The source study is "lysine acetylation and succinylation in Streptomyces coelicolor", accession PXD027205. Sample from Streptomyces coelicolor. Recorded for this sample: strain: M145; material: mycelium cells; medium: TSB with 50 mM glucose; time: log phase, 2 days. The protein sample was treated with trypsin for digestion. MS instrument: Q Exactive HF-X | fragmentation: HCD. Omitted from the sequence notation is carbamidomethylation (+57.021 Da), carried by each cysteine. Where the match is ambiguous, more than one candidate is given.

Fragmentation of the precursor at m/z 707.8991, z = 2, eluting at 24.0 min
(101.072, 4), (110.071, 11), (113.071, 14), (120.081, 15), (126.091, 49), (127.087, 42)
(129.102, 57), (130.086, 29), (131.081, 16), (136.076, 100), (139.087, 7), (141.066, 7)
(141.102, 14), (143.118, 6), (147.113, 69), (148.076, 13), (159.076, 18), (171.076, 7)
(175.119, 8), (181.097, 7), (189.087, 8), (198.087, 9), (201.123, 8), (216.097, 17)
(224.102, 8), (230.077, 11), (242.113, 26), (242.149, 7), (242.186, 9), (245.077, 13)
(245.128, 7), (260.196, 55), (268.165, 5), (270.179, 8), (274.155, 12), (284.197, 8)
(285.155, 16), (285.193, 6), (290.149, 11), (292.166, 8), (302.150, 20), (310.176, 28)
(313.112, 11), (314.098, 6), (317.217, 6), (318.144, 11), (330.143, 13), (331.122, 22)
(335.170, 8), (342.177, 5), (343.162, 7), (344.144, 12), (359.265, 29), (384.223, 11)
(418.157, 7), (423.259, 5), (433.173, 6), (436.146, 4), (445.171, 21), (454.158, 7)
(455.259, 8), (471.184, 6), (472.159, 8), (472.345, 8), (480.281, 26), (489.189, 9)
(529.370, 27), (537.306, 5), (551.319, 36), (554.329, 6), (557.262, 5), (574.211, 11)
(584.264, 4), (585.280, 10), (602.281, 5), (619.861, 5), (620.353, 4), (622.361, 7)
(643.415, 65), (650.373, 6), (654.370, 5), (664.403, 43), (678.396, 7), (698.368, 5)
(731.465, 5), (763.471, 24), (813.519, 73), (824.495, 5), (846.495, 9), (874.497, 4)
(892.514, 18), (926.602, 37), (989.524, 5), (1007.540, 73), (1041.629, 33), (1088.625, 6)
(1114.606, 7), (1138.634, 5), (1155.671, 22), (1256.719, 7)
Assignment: ASTNDLK(ac)NGLVLK
Confidence in the match: 99%
PTMs: acetylation on K7 | Formula: C61H107N17O21 | Calculated mass: 1413.7827 Da | Intensity explained: 47% | Bond coverage: 11 of 12 | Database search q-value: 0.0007 | Source protein: Elongation factor P (efp, Q9KXQ9)
Assignments: K(ac)-NH3 immonium 126.091, y1-H2O 129.102, y1-NH3 130.086, a2 131.081, b2-H2O 141.066, K(ac) immonium 143.118, y1 147.113, b2 159.076, b3-H2O 242.113, y2-H2O 242.186, y2 260.196, int GLV 270.179, int NGL 285.155, int TND-H2O 313.112, int TND 331.122, int K(ac)NG 342.177, int NDL 343.162, y3 359.265, int NGLV 384.223, int STND 418.157, int LK(ac)NG 455.259, b5-H2O 471.184, y4 472.345, b5 489.189, y5 529.370, b6-H2O 584.264, b6 602.281, y11-H2O++ 619.861, y11-NH3++ 620.353, y6 643.415, y7 813.519, y8 926.602, y9 1041.629, y10 1155.671, y11 1256.719